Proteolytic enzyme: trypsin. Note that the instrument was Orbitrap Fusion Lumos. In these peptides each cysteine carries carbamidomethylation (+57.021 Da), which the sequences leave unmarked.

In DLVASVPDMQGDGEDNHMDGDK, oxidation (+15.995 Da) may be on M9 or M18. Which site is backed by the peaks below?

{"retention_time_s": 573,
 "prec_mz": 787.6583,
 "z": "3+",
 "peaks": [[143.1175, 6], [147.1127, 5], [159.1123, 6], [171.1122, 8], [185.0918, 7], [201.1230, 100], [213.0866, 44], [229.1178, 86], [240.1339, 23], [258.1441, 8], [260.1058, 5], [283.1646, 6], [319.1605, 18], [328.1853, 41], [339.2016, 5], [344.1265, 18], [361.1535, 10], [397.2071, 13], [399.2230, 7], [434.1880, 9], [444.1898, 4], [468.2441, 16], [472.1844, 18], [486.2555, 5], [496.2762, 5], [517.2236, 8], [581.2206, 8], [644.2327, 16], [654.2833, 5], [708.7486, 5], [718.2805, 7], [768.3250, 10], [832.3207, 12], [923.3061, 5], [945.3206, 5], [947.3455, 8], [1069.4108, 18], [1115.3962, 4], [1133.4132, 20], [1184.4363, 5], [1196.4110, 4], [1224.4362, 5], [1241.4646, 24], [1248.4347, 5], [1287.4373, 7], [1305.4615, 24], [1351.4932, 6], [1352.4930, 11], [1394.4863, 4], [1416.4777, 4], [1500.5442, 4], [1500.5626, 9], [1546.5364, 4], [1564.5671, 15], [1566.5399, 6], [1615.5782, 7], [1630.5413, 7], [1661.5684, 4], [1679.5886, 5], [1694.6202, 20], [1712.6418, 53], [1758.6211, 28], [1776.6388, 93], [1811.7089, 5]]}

Evidence: y7 at 832.3207, y10 at 1133.4132 and y12 at 1305.4615. Fits M18. Does not fit M9. Site assignment: M18 (DLVASVPDMQGDGEDNHM[Oxidation]DGDK).

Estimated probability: 0.99
Explained peaks: 201.12 (a2), 1776.64 (y16), 229.12 (b2), 1712.64 (y16-CH4SO), 213.09 (internal PD), 328.19 (b3), 1758.62 (y16-H2O), 1305.46 (y12), 1241.46 (y12-CH4SO), 240.13 (internal VAS-H2O), 1133.41 (y10), 1069.41 (y10-CH4SO), 319.16 (y3), 472.18 (internal PDMQ), 344.13 (internal PDM), 468.24 (b5-H2O), 644.23 (y12-H2O²⁺), 1564.57 (y14), 832.32 (y7), 768.33 (y7-CH4SO), 1500.56 (y14-CH4SO), 434.19 (y4), 517.22 (y5-CH4SO), 258.14 (internal VAS), 947.35 (y8), 581.22 (y5), 171.11 (internal VA), 185.09 (internal PD-CO), 718.28 (y6), 399.22 (b4), 1615.58 (y15-CH4SO), 143.12 (internal VA-CO), 1184.44 (y11-CH4SO), 486.26 (b5), 1248.43 (y11), 1679.59 (y15), 1811.71 (y17-CH4SO), 147.11 (y1), 708.75 (y13-NH3²⁺), 260.11 (internal MQ), 654.28 (y6-CH4SO), 1546.54 (y14-H2O), 1661.57 (y15-H2O), 1115.40 (y10-H2O)